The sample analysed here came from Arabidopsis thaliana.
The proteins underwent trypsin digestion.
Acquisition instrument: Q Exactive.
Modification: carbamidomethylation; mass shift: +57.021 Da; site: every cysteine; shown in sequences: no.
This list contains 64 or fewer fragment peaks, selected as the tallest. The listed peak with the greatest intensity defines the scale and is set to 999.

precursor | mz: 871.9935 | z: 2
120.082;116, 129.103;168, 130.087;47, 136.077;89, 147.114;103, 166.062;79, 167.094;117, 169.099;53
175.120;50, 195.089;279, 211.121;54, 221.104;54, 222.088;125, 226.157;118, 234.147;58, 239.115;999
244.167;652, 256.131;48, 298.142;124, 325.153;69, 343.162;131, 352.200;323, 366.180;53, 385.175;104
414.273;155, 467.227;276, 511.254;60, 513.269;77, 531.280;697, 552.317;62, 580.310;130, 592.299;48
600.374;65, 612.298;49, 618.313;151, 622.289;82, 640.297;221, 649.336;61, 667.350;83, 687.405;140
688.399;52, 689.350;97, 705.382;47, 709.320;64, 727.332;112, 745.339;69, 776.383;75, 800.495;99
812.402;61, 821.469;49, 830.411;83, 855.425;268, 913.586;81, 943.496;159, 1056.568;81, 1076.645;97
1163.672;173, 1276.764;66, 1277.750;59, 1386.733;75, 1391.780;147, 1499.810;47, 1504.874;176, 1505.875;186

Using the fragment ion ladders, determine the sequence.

The precursor ion (m/z 871.9935, charge 2+) has a neutral mass of 1741.972 Da.

Series: y; read from: C-terminus; start: water plus a proton (19.018):
y1 147.114: +128.096 = K
y2 244.167: +97.053 = P
y4 414.273: +170.106 = possibly A + V, or G + L/I
y6 600.374: +186.101 = possibly S + V
y7 687.405: +87.031 = S
y8 800.495: +113.090 = L/I
y9 913.586: +113.091 = L/I
y10 1076.645: +163.059 = Y
y11 1163.672: +87.027 = S
y12 1276.764: +113.092 = L/I
y13 1391.780: +115.016 = D
y14 1504.874: +113.094 = L/I
Whole peptide (MH+) minus the last y ion: 238.11 = possibly H + T

The b series is read from the N-terminus and starts from a proton (1.007):
b2 239.115: +238.108 = possibly H + T
b3 352.200: +113.085 = L/I
b4 467.227: +115.027 = D
b5 580.310: +113.083 = L/I
b6 667.350: +87.040 = S
b7 830.411: +163.061 = Y
b8 943.496: +113.085 = L/I
b9 1056.568: +113.072 = L/I
b(n) 1386.733: +330.165 = residues left unassigned
b(n) 1499.810: +113.077 = L/I
Between the last b ion and the whole peptide (MH+ - H2O): 225.16 = possibly K + P

Given the precursor mass, the b ion at 1386.733 and the y ion at 414.273 break bonds that are 57.02 apart: G

The steps fix (238.108 Da)LDLSYLLS(186.101 Da)GLPK, where a mass stands for residues that they leave open. Leu and Ile weigh the same, so both are written L.

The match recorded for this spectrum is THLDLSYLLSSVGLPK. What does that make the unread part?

238.108: TH, 238.107 by calculation
186.101: SV, 186.100 by calculation
Calculated mass 1741.961 Da; observed 1741.972 Da.

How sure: near certain
Peak annotations: y1-H2O 129.10, y1-NH3 130.09, imm(Y) 136.08, y1 147.11, a2 211.12, b2-H2O 221.10, y2-H2O 226.16, b2 239.12, y2 244.17, b3 352.20, internal HLD 366.18, y4 414.27, b4 467.23, a5 552.32, b5 580.31, y6 600.37, b6-H2O 649.34, b6 667.35, y7 687.41, y8 800.50, b7-H2O 812.40, y15^2+ 821.47, b7 830.41, y9 913.59, b8 943.50, b9 1056.57, y10 1076.65, y11 1163.67, y12 1276.76, b13 1386.73, y13 1391.78, b14 1499.81, y14 1504.87, y14 iso1 1505.88